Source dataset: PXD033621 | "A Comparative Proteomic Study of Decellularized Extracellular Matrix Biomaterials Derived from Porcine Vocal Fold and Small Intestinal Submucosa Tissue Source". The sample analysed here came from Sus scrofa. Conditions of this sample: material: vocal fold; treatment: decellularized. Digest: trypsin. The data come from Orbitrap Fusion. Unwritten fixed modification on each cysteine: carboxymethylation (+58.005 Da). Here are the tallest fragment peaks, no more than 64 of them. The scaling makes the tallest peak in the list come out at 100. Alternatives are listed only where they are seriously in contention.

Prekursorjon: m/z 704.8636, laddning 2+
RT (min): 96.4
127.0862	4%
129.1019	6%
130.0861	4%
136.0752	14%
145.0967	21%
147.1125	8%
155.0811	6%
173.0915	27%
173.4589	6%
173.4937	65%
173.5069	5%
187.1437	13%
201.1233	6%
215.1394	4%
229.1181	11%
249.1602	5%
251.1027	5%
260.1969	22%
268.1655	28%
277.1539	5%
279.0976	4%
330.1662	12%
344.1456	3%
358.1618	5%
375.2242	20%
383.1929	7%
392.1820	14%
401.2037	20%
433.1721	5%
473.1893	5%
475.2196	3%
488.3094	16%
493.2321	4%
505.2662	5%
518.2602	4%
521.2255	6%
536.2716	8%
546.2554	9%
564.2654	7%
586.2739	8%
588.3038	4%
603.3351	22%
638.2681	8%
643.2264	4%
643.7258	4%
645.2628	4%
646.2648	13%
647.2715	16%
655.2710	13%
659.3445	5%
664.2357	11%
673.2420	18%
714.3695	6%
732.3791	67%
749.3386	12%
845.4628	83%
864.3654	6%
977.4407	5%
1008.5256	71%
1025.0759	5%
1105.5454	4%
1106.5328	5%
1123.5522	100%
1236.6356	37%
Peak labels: 129.1019 is y1-H2O, 130.0861 is y1-NH3, 136.0752 is imm Y, 145.0967 is a2, 147.1125 is y1, 155.0811 is b2-H2O, 173.0915 is b2, 187.1437 is int(TL-CO), 201.1233 is int(LD-CO), 215.1394 is int(TL), 229.1181 is int(LD), 249.1602 is int(YL-CO), 251.1027 is int(DY-CO), 260.1969 is y2, 268.1655 is b3-H2O, 277.1539 is int(YL), 279.0976 is int(DY), 330.1662 is int(TLD), 344.1456 is int(DID), 358.1618 is int(LED), 375.2242 is y3, 383.1929 is b4-H2O, 392.1820 is int(LDY), 401.2037 is b4, 473.1893 is int(EDID), 488.3094 is y4, 493.2321 is int(TLDY), 505.2662 is int(LDYL), 521.2255 is int(DYLE), 536.2716 is a5, 546.2554 is b5-H2O, 564.2654 is b5, 603.3351 is y5, 659.3445 is b6-H2O, 714.3695 is y6-H2O, 732.3791 is y6, 845.4628 is y7, 1008.5256 is y8, 1105.5454 is y9-H2O, 1106.5328 is y9-NH3, 1123.5522 is y9, 1236.6356 is y10
Putative IDs: {"ATLDYLEDIDLK": "near certain, 99%"}
Modifications: none | Elemental formula: C63H101N13O23 | Monoisotopic mass: 1407.7133 Da | Precursor mass error: -0.5 ppm | Explained intensity: 77% | Bonds covered: 10 of 11 | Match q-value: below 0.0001